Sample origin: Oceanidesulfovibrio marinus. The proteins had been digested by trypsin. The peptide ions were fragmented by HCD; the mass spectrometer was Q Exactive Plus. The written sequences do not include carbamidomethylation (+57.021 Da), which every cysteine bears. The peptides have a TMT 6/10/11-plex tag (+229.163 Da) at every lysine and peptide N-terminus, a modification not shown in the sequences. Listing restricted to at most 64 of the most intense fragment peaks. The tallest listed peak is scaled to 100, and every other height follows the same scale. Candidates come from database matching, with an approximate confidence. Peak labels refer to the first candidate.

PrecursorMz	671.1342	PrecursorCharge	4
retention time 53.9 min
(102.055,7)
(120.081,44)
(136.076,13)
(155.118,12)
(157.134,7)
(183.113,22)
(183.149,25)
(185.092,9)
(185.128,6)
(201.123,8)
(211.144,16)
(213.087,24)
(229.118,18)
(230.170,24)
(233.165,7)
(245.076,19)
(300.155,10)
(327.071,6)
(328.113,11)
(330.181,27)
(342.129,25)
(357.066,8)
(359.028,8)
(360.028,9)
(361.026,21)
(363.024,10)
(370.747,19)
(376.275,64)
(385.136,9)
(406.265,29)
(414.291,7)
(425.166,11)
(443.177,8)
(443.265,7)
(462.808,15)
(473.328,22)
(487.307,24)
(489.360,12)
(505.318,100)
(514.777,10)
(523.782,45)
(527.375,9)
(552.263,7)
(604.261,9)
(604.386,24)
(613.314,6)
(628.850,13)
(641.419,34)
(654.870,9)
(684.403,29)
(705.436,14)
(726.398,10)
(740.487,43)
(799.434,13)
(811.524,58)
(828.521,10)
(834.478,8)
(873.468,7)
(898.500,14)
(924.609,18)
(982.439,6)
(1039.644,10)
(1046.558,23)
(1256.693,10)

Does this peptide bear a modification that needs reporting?
No, nothing to report.

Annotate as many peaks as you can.
102.055 Imm-E | 157.134 int AI-CO | 183.113 int TV-H2O | 183.149 int PL-CO | 185.092 int PD-CO | 185.128 int AI | 201.123 int TV | 211.144 int PL | 213.087 int PD | 229.118 int ID | 230.170 whole tag | 245.076 int DE | 300.155 int AID | 342.129 int PDE | 376.275 y1 | 414.291 b2 | 443.177 int PDET | 487.307 y2-H2O | 505.318 y2 | 514.777 y7-H2O 2+ | 523.782 y7 2+ | 527.375 b3 | 552.263 int PLPDE | 604.386 y3 | 628.850 y9 2+ | 641.419 b5 | 705.436 y4 | 740.487 b6 | 811.524 b7 | 834.478 y5 | 924.609 b8 | 1039.644 b9 | 1046.558 y7 | 1256.693 y9

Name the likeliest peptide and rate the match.
* ALLGGVAIDETGVPLPDETVEK [secure, 99%]

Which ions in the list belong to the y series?
y1, y2, y3, y4, y5, y7 and y9.